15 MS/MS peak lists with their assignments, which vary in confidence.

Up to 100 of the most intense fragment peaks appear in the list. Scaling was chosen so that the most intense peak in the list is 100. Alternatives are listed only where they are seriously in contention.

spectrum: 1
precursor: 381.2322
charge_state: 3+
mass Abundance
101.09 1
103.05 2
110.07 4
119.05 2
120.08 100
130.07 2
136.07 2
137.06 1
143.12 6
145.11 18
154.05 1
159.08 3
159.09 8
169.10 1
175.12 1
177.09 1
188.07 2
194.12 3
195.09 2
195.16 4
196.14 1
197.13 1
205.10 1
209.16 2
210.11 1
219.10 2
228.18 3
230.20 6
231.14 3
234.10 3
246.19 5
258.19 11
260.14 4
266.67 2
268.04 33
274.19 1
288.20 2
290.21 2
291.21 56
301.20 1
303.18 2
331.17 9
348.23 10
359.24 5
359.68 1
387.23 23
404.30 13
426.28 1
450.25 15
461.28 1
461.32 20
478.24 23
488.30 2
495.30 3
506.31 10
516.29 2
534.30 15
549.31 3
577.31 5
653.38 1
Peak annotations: no assignments
Rank 1: unassigned

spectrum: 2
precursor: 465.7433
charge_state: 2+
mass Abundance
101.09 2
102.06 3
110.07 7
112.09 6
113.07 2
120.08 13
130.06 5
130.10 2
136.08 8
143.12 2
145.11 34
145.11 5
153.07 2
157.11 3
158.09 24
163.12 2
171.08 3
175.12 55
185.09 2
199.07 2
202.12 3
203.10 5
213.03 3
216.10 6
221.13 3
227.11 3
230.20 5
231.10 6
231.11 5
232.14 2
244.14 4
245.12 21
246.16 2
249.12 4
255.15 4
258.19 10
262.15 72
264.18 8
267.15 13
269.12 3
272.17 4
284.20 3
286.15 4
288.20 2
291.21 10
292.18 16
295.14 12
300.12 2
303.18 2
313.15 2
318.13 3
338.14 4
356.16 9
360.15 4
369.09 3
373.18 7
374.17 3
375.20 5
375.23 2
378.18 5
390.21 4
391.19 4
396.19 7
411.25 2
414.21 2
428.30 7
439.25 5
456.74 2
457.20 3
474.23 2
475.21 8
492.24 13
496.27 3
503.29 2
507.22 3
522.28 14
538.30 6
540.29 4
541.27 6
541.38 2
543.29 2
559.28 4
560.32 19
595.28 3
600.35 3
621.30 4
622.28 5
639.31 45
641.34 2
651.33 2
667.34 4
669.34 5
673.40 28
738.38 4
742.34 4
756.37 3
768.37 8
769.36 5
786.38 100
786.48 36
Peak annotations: no assignments
Rank 1: none found

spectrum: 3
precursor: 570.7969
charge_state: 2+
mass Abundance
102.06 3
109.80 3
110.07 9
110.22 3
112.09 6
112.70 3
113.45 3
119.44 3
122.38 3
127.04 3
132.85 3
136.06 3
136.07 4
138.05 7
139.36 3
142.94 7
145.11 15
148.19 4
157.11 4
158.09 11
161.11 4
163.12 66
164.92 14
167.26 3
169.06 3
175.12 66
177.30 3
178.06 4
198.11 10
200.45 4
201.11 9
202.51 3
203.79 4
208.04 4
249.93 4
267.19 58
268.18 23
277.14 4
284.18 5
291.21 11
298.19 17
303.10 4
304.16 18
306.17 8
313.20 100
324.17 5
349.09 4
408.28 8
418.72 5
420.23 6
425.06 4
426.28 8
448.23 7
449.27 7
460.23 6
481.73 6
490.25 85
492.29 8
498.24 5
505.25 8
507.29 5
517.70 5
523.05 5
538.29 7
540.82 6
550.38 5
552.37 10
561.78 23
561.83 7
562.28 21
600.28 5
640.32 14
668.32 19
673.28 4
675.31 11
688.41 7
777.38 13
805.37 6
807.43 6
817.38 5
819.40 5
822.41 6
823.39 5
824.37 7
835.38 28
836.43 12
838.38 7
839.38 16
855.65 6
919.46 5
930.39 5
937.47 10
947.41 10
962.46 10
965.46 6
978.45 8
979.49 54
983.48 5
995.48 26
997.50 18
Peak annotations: no assignments
Rank 1: unassigned

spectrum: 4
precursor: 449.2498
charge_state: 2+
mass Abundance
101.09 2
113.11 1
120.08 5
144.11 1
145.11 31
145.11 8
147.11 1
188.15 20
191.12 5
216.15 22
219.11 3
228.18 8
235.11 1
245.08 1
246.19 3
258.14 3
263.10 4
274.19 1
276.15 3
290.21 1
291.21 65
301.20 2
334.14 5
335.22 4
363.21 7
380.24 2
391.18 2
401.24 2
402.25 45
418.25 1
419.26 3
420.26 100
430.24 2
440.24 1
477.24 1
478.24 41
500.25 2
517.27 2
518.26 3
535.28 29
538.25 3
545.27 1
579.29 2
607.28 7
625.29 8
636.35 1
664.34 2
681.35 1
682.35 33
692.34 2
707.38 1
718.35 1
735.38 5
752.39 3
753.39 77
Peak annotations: 274.19 = y2 +VR; 535.28 = y5 +SSS; 682.35 = y6 +F; 216.15 = b1 +[iTRAQ4plex]-A; 363.21 = b2 +F; 430.24 = y4-H2O; 517.27 = y5-H2O; 518.26 = y5-NH3; 664.34 = y6-H2O; 188.15 = a1; 335.22 = a2; 440.24 = p-H2O++; 120.08 = immonium F; 145.11 = whole tag
Rank 1: [iTRAQ4plex]-AFSSSVR (0.25)

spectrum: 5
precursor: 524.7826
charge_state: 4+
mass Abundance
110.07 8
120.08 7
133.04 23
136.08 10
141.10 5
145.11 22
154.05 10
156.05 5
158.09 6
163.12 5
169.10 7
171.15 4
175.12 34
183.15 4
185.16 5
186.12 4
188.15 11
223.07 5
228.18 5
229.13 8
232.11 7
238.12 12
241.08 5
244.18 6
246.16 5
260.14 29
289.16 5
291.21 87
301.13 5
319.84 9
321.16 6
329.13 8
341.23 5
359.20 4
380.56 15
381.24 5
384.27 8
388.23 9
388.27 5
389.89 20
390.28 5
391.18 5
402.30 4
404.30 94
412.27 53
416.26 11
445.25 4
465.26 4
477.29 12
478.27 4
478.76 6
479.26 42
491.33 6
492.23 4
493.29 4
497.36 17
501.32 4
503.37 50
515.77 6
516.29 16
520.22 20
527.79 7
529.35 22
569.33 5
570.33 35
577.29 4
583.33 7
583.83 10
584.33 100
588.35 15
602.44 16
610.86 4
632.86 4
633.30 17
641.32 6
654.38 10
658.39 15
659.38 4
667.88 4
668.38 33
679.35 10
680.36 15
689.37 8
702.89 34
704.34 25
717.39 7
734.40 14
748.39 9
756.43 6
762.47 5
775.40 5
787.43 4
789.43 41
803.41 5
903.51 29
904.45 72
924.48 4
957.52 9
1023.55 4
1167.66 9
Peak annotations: no assignments
Rank 1: no peptide assigned

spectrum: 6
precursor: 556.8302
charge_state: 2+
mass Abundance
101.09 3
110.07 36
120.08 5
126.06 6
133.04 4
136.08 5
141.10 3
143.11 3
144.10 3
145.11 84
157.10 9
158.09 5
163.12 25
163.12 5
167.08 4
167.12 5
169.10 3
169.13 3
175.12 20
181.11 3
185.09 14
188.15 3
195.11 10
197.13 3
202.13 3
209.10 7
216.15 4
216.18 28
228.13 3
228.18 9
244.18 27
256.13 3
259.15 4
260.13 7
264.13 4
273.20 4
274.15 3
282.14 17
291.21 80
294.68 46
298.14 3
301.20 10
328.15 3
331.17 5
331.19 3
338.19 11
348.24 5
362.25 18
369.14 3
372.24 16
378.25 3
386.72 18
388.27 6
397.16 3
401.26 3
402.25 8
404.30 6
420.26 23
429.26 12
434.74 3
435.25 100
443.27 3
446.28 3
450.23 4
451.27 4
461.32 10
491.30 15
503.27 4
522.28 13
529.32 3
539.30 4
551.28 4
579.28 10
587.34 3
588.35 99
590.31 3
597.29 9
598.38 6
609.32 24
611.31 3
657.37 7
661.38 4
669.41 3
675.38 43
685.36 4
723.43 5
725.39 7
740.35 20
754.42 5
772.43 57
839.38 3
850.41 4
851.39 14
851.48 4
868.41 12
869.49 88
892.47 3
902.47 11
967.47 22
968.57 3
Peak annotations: 291.21 = y1 +K[iTRAQ4plex]; 420.26 = y2 +E; 491.30 = y3 +A; 588.35 = y4 +P; 294.68 = y4++; 675.38 = y5 +S; 338.19 = y5++; 772.43 = y6 +P; 386.72 = y6++; 869.49 = y7 +P; 435.25 = y7++; 244.18 = b1 +[iTRAQ4plex]-V; 273.20 = y1-H2O; 402.25 = y2-H2O; 657.37 = y5-H2O; 754.42 = y6-H2O; 851.48 = y7-H2O; 216.18 = a1; 141.10 = PA-CO internal; 157.10 = PS-CO internal; 167.08 = PS-H2O internal; 167.12 = PP-CO internal; 169.10 = PA internal; 185.09 = PS internal; 195.11 = PP internal; 256.13 = SPA internal; 264.13 = PPS-H2O internal; 282.14 = PPS internal; 298.14 = PAE internal; 450.23 = PPSPA internal; 579.28 = PPSPAE internal; 145.11 = whole tag
Rank 1: [iTRAQ4plex]-VPPSPAEK[iTRAQ4plex] (0.98)
Explained intensity: 63% | Cleavages seen: 7 of 7

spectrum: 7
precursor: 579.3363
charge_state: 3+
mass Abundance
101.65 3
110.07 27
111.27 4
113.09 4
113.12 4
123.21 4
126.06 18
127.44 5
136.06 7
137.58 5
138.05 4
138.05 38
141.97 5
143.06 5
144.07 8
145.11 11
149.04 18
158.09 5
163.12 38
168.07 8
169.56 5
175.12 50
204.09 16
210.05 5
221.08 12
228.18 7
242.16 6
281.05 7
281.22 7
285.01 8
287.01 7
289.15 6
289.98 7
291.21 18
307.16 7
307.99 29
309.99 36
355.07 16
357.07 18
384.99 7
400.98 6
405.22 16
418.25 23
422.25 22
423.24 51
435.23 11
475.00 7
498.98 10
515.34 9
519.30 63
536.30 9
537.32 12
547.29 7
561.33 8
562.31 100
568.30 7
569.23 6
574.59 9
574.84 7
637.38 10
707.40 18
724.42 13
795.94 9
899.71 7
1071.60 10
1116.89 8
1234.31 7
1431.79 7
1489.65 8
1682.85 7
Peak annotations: no assignments
Rank 1: unidentified

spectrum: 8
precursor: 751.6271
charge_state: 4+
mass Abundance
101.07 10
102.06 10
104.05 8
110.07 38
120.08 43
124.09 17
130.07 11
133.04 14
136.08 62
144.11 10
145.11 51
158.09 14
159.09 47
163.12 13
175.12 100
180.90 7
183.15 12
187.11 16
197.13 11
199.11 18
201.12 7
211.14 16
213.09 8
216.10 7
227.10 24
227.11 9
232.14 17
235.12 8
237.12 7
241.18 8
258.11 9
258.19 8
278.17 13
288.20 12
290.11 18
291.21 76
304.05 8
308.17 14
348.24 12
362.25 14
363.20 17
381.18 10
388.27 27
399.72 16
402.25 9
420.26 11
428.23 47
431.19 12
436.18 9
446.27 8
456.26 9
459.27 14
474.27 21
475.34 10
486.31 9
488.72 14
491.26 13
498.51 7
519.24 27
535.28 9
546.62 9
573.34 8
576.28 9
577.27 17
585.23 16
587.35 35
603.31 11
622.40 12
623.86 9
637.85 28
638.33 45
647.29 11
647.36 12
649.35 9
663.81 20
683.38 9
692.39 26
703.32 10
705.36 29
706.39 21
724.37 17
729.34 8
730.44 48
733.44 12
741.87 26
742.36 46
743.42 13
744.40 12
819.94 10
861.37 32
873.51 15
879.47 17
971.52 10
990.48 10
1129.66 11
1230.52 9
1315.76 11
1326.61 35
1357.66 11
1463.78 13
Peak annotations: 175.12 = y1 +R; 363.20 = y3 +TS; 491.26 = y4 +Q; 638.33 = y5 +F; 879.47 = y7 +QL; 577.27 = y14+++; 519.24 = b3 +[iTRAQ4plex]-VC[Carbamidomethyl]D; 573.34 = b7++; 637.85 = b8++ +E; 706.39 = b9++ +H; 546.62 = b11+++ +PE; 158.09 = y1-NH3; 237.12 = y4-H2O++; 585.23 = PEWGD internal; 101.07 = immonium Q; 102.06 = immonium E; 110.07 = immonium H; 120.08 = immonium F; 133.04 = immonium C(cam); 159.09 = immonium W; 145.11 = whole tag
Rank 1: [iTRAQ4plex]-VC[Carbamidomethyl]DILK[iTRAQ4plex]QEHPEWGDEQLFQTSR (0.90)
Explained intensity: 30% | Cleavages seen: 10 of 21

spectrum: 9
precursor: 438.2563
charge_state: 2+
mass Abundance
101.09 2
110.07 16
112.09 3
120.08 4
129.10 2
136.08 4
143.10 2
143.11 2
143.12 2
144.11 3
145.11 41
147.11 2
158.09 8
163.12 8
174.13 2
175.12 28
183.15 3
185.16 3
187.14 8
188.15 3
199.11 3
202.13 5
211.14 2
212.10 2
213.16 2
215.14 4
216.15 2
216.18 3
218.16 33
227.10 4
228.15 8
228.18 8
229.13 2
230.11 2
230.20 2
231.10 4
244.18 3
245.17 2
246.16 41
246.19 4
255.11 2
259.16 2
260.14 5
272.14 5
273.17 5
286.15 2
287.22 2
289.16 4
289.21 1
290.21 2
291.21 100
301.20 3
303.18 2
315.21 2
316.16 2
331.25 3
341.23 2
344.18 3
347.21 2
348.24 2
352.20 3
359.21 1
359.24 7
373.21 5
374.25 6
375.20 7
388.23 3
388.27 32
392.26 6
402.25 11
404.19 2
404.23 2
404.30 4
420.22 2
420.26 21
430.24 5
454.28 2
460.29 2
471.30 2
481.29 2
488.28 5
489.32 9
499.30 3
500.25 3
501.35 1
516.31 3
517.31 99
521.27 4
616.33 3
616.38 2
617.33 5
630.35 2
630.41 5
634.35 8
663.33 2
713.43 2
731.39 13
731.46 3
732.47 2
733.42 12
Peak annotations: no assignments
Rank 1: unknown

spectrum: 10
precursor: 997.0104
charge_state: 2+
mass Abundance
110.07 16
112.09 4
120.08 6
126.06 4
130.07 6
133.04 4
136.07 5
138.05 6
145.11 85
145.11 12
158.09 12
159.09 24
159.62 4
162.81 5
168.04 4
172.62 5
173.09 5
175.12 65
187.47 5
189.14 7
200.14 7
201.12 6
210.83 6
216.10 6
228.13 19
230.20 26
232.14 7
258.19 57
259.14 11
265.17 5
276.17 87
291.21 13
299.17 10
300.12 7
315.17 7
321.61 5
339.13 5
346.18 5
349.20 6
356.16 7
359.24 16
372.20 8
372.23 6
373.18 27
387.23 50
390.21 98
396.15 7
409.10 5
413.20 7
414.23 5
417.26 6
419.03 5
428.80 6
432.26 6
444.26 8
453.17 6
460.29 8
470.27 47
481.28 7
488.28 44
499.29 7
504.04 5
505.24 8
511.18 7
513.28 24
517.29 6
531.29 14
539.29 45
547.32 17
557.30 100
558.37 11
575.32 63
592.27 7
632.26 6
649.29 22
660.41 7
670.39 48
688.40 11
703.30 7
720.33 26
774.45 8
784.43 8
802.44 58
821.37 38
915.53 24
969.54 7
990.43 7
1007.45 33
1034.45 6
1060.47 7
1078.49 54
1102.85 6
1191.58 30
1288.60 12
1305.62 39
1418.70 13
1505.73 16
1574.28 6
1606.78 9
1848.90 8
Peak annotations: no assignments
Rank 1: no confident match

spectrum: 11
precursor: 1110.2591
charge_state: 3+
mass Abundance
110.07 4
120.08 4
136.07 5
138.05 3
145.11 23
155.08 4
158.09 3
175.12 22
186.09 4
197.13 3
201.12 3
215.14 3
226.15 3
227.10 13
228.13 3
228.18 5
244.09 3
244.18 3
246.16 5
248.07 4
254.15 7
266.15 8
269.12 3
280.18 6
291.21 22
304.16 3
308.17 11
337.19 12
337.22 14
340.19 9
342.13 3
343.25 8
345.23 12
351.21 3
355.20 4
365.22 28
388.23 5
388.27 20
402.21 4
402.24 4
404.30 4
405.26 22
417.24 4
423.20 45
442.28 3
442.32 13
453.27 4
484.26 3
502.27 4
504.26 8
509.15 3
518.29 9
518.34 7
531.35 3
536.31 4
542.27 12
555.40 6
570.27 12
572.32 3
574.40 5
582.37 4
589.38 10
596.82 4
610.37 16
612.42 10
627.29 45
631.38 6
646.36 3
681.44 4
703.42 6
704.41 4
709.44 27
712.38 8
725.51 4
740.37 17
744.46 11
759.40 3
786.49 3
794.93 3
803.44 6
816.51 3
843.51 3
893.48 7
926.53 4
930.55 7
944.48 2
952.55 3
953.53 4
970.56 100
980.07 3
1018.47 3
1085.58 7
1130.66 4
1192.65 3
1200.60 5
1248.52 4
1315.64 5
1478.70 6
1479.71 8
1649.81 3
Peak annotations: no assignments
Rank 1: no peptide assigned

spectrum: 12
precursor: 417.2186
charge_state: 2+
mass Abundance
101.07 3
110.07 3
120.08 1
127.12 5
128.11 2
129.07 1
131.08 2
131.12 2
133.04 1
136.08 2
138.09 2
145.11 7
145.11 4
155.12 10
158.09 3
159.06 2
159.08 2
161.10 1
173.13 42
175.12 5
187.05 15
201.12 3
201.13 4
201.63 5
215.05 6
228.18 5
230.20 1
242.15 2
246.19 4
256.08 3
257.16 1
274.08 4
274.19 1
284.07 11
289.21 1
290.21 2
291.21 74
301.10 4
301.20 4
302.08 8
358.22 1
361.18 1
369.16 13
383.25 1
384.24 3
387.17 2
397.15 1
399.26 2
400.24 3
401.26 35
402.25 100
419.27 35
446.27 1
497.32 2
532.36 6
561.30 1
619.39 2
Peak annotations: no assignments
Rank 1: unidentified

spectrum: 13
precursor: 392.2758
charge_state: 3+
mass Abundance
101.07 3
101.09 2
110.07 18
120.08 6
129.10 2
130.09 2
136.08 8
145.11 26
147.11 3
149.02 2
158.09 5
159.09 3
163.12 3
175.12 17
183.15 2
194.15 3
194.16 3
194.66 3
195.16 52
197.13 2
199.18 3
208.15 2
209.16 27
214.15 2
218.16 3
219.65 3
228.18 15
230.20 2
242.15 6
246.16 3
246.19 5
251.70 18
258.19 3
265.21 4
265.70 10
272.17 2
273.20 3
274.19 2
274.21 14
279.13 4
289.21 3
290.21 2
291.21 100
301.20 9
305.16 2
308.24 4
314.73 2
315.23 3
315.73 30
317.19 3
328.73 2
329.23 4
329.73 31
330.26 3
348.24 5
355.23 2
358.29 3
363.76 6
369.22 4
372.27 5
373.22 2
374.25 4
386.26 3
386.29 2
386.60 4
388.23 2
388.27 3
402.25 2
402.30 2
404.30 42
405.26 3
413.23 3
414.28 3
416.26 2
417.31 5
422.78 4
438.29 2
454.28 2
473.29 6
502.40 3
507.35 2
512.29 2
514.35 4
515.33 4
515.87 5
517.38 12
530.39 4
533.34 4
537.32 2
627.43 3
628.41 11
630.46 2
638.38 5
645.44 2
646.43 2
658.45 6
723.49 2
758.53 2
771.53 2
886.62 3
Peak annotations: no assignments
Rank 1: unknown

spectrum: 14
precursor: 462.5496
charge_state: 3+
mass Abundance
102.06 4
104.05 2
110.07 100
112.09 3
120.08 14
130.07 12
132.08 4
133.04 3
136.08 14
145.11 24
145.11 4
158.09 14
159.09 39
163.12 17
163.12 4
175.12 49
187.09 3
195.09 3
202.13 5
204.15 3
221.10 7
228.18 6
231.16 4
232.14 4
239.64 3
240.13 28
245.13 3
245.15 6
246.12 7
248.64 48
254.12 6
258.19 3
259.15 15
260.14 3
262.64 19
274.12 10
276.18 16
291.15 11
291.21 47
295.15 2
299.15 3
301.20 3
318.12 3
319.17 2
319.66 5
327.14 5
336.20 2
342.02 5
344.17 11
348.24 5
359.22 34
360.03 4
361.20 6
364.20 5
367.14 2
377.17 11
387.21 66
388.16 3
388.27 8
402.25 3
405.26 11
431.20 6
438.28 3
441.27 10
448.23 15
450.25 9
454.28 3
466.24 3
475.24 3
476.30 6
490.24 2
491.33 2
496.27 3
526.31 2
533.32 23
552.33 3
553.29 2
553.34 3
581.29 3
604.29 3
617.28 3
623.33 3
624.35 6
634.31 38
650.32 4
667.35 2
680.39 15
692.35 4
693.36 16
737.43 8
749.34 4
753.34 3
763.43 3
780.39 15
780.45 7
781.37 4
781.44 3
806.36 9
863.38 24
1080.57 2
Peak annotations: no assignments
Rank 1: unknown

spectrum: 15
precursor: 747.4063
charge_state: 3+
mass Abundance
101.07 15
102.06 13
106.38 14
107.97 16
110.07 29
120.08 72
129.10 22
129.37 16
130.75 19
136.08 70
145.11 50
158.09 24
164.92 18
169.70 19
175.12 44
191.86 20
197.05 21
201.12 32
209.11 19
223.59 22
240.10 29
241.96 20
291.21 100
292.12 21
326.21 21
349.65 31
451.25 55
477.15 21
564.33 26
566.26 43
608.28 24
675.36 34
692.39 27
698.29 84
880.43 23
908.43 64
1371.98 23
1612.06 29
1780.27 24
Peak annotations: 291.21 = y1 +K[iTRAQ4plex]; 451.25 = y2 +C[Carbamidomethyl]; 564.33 = y3 +L; 692.39 = y4 +Q; 698.29 = b4; 908.43 = b6 +PL; 675.36 = y4-NH3; 880.43 = a6; 101.07 = immonium Q; 102.06 = immonium E; 136.08 = immonium Y; 145.11 = whole tag
Rank 1: [iTRAQ4plex]-ETYC[Carbamidomethyl]PLIVDSLIQLC[Carbamidomethyl]K[iTRAQ4plex] (0.90)
Explained intensity: 45% | Cleavages seen: 6 of 15

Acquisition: The sample was prepared from Mus musculus. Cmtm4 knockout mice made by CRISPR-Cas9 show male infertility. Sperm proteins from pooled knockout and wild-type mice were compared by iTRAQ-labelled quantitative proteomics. Sample conditions: material: sperm; itraq mix: Cmtm4 knockout and wild type. Proteins were proteolysed with trypsin. The instrument was Q Exactive.